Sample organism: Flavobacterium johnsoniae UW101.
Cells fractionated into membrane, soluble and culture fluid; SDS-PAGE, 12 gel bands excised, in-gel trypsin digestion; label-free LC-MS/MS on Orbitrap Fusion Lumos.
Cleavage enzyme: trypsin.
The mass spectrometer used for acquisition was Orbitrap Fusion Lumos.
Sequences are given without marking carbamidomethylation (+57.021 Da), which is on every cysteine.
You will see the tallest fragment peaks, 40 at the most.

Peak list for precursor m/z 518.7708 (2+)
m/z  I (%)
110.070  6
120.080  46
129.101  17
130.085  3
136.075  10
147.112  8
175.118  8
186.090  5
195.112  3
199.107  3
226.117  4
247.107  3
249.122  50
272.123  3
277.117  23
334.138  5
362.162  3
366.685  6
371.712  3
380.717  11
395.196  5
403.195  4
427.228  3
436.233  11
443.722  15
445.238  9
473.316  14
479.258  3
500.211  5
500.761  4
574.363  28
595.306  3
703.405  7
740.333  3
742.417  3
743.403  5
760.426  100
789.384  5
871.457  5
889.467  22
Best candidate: FEGETGKIR
Match probability: 0.99
Modified residues: none
Formula: C45H73N13O15
Calculated monoisotopic mass: 1035.5349 Da
Error: -7.6 ppm
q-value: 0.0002
Species: Flavobacterium johnsoniae
Neutral mass: 1035.527 Da
Order not shown by the fragments: G6-I8
Fragment ions:
175.118 → y1
473.316 → y4
574.363 → y5
703.405 → y6
760.426 → y7
380.717 → y7^2
889.467 → y8
445.238 → y8^2
277.117 → b2
334.138 → b3
742.417 → y7-H2O
743.403 → y7-NH3
371.712 → y7-H2O^2
871.457 → y8-H2O
436.233 → y8-H2O^2
249.122 → a2
120.080 → F immonium